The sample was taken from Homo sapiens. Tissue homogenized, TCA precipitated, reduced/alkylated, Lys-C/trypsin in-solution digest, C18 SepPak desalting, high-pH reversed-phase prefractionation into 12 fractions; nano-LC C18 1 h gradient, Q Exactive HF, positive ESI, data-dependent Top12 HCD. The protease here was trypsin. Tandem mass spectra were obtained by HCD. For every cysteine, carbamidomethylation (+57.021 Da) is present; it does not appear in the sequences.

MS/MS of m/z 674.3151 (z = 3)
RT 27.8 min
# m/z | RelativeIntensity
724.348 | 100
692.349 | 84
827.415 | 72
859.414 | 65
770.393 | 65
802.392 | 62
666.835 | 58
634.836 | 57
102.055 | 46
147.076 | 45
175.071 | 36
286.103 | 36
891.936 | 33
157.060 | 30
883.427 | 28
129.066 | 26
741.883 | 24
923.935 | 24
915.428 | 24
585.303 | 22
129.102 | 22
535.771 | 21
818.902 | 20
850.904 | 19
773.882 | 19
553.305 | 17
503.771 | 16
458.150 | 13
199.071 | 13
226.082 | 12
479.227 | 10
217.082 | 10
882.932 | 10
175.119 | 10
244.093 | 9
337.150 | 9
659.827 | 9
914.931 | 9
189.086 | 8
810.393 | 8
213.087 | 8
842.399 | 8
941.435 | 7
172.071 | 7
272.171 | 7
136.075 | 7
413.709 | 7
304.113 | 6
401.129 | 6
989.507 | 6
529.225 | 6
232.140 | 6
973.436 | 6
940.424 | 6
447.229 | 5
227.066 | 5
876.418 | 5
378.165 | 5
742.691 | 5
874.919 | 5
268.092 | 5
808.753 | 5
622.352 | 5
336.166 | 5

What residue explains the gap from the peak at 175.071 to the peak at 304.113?
Difference 129.042, in line with glutamate (E) (residue mass 129.043).

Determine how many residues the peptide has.
The peptide is 18 residues long.

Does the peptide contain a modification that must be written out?
Yes, this peptide has oxidation on M13.

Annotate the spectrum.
{"y1 +R": 175.12, "y2 +G": 232.14, "y5 +PHR": 622.35, "y7++ +GM[Oxidation]": 413.71, "y8++ +M": 479.23, "y9++ +I": 535.77, "y10++ +V": 585.30, "y11++ +Y": 666.84, "y12++ +D": 724.35, "y13++ +V": 773.88, "y14++ +G": 802.39, "y15++ +N": 859.41, "y16++ +E": 923.94, "b2 +SS": 175.07, "b3 +E": 304.11, "y8-NH3": 940.42, "y8-CH4SO++": 447.23, "y9-CH4SO++": 503.77, "y10-CH4SO++": 553.31, "y11-CH4SO++": 634.84, "y12-CH4SO++": 692.35, "y13-CH4SO++": 741.88, "y14-CH4SO++": 770.39, "y15-CH4SO++": 827.42, "y15-NH3++": 850.90, "y16-CH4SO++": 891.94, "y16-H2O++": 914.93, "y16-NH3++": 915.43, "b2-H2O": 157.06, "b3-H2O": 286.10, "b4-NH3": 401.13, "b5-NH3": 458.15, "a2": 147.08, "NG internal": 172.07, "SE-CO internal": 189.09, "SE-H2O internal": 199.07, "SE internal": 217.08, "EN-H2O internal": 226.08, "EN internal": 244.09, "VDY internal": 378.17, "Imm-E": 102.06, "Imm-Y": 136.08}

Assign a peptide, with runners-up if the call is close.
SSENGVDYVIMGM[Oxidation]PHRGR
Certainty: fairly high
Could also be: SSENGVDYVIM[Oxidation]GMPHRGR [very low]
Localization is not certain.

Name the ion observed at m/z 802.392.
m/z 802.392 is y14++: the last 14 residues (GVDYVIMGMPHRGR), charge 2+.

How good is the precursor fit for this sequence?
Using the theoretical m/z of 674.3158, one obtains an error of -1.0 ppm.